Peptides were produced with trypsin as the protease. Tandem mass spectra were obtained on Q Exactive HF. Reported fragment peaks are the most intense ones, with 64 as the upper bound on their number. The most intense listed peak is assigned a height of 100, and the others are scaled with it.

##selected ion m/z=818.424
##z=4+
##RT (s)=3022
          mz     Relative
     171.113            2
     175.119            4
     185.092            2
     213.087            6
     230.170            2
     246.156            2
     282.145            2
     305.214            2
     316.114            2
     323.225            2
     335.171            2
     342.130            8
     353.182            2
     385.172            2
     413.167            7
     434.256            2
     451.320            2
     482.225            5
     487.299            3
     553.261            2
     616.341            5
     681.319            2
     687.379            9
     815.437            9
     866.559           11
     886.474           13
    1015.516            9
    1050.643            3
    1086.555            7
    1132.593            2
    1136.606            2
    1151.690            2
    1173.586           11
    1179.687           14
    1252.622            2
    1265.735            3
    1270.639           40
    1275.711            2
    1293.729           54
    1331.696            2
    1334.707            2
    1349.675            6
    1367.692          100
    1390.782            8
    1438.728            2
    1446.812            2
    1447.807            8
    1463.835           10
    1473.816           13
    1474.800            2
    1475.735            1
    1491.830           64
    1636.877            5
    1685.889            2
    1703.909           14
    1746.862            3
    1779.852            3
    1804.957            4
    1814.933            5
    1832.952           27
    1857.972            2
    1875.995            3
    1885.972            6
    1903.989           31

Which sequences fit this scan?
[TMTpro]-EK[TMTpro]PSENPTPDEAPPSAEAQAEQLAR - 99%

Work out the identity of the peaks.
1367.692 y13, 1491.830 b8, 1293.729 b6, 1270.639 y12, 1903.989 b12, 1832.952 b11, 1703.909 b10, 1179.687 b5, 1473.816 b8-18, 886.474 y8, 866.559 b2, 1173.586 y11, 1463.835 a8, 687.379 y6, 815.437 y7, 1015.516 y9, 342.130 int. PDE, 1390.782 b7, 1086.555 y10, 413.167 int. PDEA, 1885.972 b12-18, 1349.675 y13-18, 213.087 int. PD, 1814.933 b11-18, 616.341 y5, 482.225 int. PPSAE, 1804.957 a11, 175.119 y1, 1875.995 a12, 1779.852 y17, 487.299 y4, 1265.735 a6, 1050.643 b4, 1252.622 y12-18, 282.145 int. PPS, 185.092 int. PS, 1685.889 b10-18, 1275.711 b6-18, 553.261 int. PPSAEA, 385.172 int. PSAE, 353.182 int. APPS, 434.256 b1, 316.114 int. DEA, 305.214 whole tag, 246.156 y2, 1151.690 a5, 1438.728 y14, 1474.800 b8-17

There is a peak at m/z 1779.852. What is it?
m/z 1779.852 is identified as y17, representing the last 17 residues (PDEAPPSAEAQAEQLAR), charge 1+.